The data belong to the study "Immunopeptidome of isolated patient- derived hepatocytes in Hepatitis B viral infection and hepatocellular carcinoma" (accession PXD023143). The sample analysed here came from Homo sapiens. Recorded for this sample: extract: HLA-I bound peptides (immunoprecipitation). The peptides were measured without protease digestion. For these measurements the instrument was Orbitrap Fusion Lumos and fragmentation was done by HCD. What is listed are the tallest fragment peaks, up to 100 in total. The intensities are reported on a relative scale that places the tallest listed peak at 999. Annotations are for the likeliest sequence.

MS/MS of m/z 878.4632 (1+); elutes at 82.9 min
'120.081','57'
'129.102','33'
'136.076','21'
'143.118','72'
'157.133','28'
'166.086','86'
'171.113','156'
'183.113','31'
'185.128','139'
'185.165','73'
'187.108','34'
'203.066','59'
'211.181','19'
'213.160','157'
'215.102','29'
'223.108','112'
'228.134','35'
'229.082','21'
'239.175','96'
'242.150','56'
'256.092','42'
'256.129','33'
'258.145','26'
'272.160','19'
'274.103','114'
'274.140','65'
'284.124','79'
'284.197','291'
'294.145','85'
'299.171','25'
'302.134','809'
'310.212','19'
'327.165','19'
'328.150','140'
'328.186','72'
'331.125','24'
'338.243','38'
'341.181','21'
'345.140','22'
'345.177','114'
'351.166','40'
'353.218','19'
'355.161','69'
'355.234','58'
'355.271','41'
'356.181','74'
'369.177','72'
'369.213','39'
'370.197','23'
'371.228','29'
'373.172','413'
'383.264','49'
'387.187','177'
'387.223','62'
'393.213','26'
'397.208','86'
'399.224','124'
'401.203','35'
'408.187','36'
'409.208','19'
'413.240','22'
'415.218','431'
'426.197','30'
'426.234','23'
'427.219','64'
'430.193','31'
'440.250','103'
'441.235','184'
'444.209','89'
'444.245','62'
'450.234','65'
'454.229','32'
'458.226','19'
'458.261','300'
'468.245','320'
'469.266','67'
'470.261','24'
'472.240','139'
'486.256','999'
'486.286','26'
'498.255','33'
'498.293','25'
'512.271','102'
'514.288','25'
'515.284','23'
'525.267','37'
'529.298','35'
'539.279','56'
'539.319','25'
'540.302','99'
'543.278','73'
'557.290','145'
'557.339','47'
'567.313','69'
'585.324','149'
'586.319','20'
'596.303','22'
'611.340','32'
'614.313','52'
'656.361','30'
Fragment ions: 486.256 is b5, 302.134 is b3, 415.218 is b4, 468.245 is b5-H2O, 458.261 is a5, 284.197 is int. VLA, 585.324 is b6, 399.224 is int. DVLA, 223.108 is y2, 166.086 is y1, 397.208 is b4-H2O, 294.145 is y3, 328.186 is int. DVL, 567.313 is b6-H2O, 274.140 is a3, 387.223 is a4, 203.066 is b2, 355.234 is int. LAVA, 120.081 is immonium F, 242.150 is int. AVA, 383.264 is int. VLAV, 228.134 is int. VAG, 656.361 is b7, 393.213 is y4, 299.171 is int. AVAG
Putative IDs:
  SDVLAVAGF (99%)
Mods: none; Elemental formula: C40H63N9O13; Bond coverage: 7 of 8; Protein: Fetuin-B (FETUB, Q9UGM5); Neutral mass: 877.456 Da; Residues the ladder does not order: S1-D2